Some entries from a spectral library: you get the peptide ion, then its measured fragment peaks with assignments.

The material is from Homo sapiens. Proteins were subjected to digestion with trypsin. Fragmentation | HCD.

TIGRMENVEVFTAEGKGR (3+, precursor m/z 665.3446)
120.081	33	immonium F
129.103	3	?
136.076	3	?
173.093	2	internal TA
175.119	5	y(1)
176.108	1	?
186.123	2	internal GK
187.130	2	?
187.145	32	a(2)
201.125	2	internal VE-CO
210.080	26	?
215.140	10	b(2)
219.150	5	internal VF-CO
221.129	3	internal FT-CO
229.119	6	internal VE
231.113	5	internal FT-H2O
232.119	1	internal FT-H2O isotope
232.141	9	y(2)
247.144	2	internal VF
249.123	3	internal FT
256.940	1	?
264.648	2	y(5)-H2O++
302.149	1	?
309.172	12	y(6)++
330.181	2	?
359.030	2	?
359.697	23	y(7)++
360.238	2	y(3)
393.187	2	b(7)-NH3++
401.698	12	b(7)++
417.258	41	y(4)
424.224	6	y(8)-H2O++
428.264	2	b(4)
433.231	32	y(8)++
437.235	21	?
442.226	7	b(8)-H2O++
451.233	19	b(8)++
473.240	2	?
473.760	5	y(9)-H2O++
474.211	2	internal GRME
482.768	14	y(9)++
498.237	2	?
501.756	8	?
506.750	7	b(9)-H2O++
507.245	8	b(9)-NH3++
515.755	39	b(9)++
528.294	2	y(5)-H2O
529.157	2	?
529.273	2	y(5)-NH3
542.778	2	?
546.301	40	y(5)
551.295	2	?
552.741	2	?
556.287	6	b(10)-H2O++
556.779	7	b(10)-NH3++
565.290	14	b(10)++
588.258	5	?
596.822	1	y(11)++
617.339	68	y(6)
650.673	2	?
659.340	16	p-H2O+++
674.357	3	?
680.346	2	b(12)-H2O++
680.840	2	b(12)-NH3++
687.321	2	?
688.344	9	b(6)
700.371	3	y(7)-H2O
701.359	3	y(7)-NH3
718.386	98	y(7)
802.389	35	b(7)
816.368	17	?
847.451	10	y(8)-H2O
865.454	100	y(8)
873.463	8	a(8)
881.439	3	y(16)-H2O++
881.925	3	y(16)-NH3++
890.447	17	y(16)++
901.459	35	b(8)
915.435	2	?
946.508	3	y(9)-H2O
964.524	40	y(9)
966.539	5	?
1002.509	6	a(9)
1013.485	2	b(9)-NH3
1030.502	83	b(9)
1033.538	2	?
1075.559	3	y(10)-H2O
1093.566	20	y(10)
1095.594	2	?
1101.598	3	?
1102.574	3	?
1105.465	3	?
1122.494	6	?
1129.570	49	b(10)
1131.558	10	?
1276.648	8	b(11)
1656.942	2	?
Estimated confidence: confident, 99%

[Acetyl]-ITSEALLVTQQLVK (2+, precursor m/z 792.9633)
100.112	2	?
101.071	4	immonium Q
102.055	4	immonium E
116.070	4	?
120.081	16	?
128.107	100	a(1)
129.102	17	y(1)-H2O
130.086	15	y(1)-NH3
147.113	19	y(1)
171.075	2	?
175.117	2	?
183.149	8	?
185.093	3	?
185.128	2	internal AL
199.108	2	?
199.180	17	internal LL-CO
201.088	3	internal EA
201.124	2	internal VT
201.160	4	?
210.025	3	?
211.144	10	?
212.103	2	internal TQ-H2O
213.160	3	internal LV
215.139	5	?
217.082	12	internal SE
221.129	13	?
227.103	4	?
227.175	2	internal LL
229.119	2	?
229.155	35	a(2)
230.114	7	internal TQ
239.139	37	b(2)-H2O
241.081	3	?
242.150	4	internal QL
246.181	11	y(2)
257.124	7	internal QQ
257.149	35	b(2)
258.147	8	?
270.109	2	internal SEA-H2O
280.165	5	?
288.119	34	internal SEA
298.180	3	?
298.212	4	internal ALL
308.161	14	?
311.171	3	?
326.170	23	b(3)-H2O
326.243	2	internal LLV
341.219	5	internal QLV
353.180	4	?
358.173	17	internal TQQ
359.267	11	y(3)
370.208	4	internal QQL
383.192	3	?
389.166	8	internal TSEA
389.235	2	?
401.202	8	internal SEAL
427.217	5	?
437.203	4	?
455.214	22	b(4)-H2O
457.238	8	internal VTQQ
459.297	2	?
467.236	3	?
469.315	3	y(4)-H2O
470.295	4	y(4)-NH3
471.254	15	internal TQQL
473.224	26	b(4)
484.241	3	?
487.324	12	y(4)
490.229	3	?
496.272	2	?
508.240	15	?
514.288	4	?
526.247	10	b(5)-H2O
542.330	3	?
544.261	65	b(5)
546.271	3	?
552.313	3	?
553.304	4	?
570.324	19	?
598.363	3	?
615.382	10	y(5)
629.343	2	?
633.215	4	?
657.347	24	b(6)
669.391	4	?
683.407	8	?
690.137	3	?
699.401	3	y(6)-NH3
716.431	44	y(6)
738.820	3	?
770.427	9	b(7)
797.499	3	?
815.497	37	y(7)
928.582	30	y(8)
1041.666	20	y(9)
1112.697	10	y(10)
1164.554	3	?
1314.199	2	?
1328.771	9	y(12)
1608.316	3	?
Estimated confidence: confident, 99%

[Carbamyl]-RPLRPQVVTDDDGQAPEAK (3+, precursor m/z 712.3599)
101.070	2	immonium Q
115.086	3	?
129.101	17	y(1)-H2O
130.085	10	y(1)-NH3
147.112	23	y(1)
157.107	2	?
158.091	1	internal GQ-CO
169.096	2	internal AP
183.086	3	?
183.148	1	?
186.086	3	internal GQ
199.106	7	internal PE-CO
200.113	22	b(1)
200.138	7	y(2)-H2O
218.148	62	y(2)
226.117	1	internal PQ
227.101	24	internal PE
233.127	2	?
261.121	1	?
283.676	1	b(4)++
298.138	26	internal APE
301.114	1	internal DGQ
316.147	2	internal VTD
329.179	3	y(3)-H2O
347.189	4	y(3)
357.174	1	?
369.174	3	internal APEA
387.719	1	b(6)-NH3++
408.221	3	?
426.231	7	y(4)-H2O
444.242	100	y(4)
445.763	1	b(7)++
446.246	1	?
447.132	1	internal TDDD
495.301	3	b(8)++
497.266	2	y(5)-H2O
515.278	18	y(5)
545.827	1	b(9)++
549.321	5	b(4)-NH3
566.350	2	b(4)
581.834	2	?
589.289	4	?
594.823	1	b(10)-NH3++
603.336	9	b(10)++
630.783	1	?
639.348	1	?
639.852	2	?
652.339	1	b(11)-NH3++
660.850	9	b(11)++
669.398	3	?
695.374	3	?
696.859	4	?
698.026	8	?
700.358	18	y(7)
704.383	3	?
706.687	4	p-NH3+++
709.850	5	b(12)-NH3++
718.363	19	b(12)++
746.874	4	b(13)++
774.431	3	b(6)-NH3
775.380	1	?
775.445	1	?
788.392	1	?
789.400	5	?
796.905	3	?
802.390	5	b(14)-NH3++
802.891	5	b(14)-NH3++ isotope
810.902	13	b(14)++
815.384	10	y(8)
823.911	7	?
824.918	9	?
832.424	11	?
837.908	11	b(15)-NH3++
846.421	24	b(15)++
873.499	4	b(7)-NH3
891.389	1	?
930.411	9	y(9)
937.966	4	?
945.473	2	?
950.954	4	b(17)-NH3++
959.469	8	b(17)++
968.486	6	y(18)++
972.568	3	b(8)-NH3
973.485	1	?
973.985	2	?
994.984	2	b(18)++
995.485	3	b(18)++ isotope
1045.435	3	y(10)
1049.421	2	?
1146.483	8	y(11)
1245.548	2	y(12)
Estimated confidence: fairly confident, 90%